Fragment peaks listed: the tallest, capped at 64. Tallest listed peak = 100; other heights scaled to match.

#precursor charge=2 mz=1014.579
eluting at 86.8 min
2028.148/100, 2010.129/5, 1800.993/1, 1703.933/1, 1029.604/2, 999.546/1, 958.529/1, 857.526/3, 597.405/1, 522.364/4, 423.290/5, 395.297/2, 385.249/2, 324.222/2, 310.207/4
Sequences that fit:
  IPLVVDNTFATPYLVRPI	90%
Elemental formula: C97H154N22O25
Calculated mass: 2027.1455 Da
Matched intensity: 91%
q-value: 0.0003
Measured neutral mass: 2027.143 Da
Cleavage: one end was not made by the enzyme
Residues whose order the peaks leave open: I1-L3, D6-F9, A10-T11, P12-Y13, L14-V15, R16-I18
Assignments:
- 385.249: y3
- 597.405: y5
- 857.526: y7
- 1029.604: y9
- 324.222: b3
- 423.290: b4
- 522.364: b5
- 999.546: b9
- 1800.993: y16-NH3
- 395.297: a4
- 2028.148: p

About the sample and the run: The proteins had been digested by trypsin.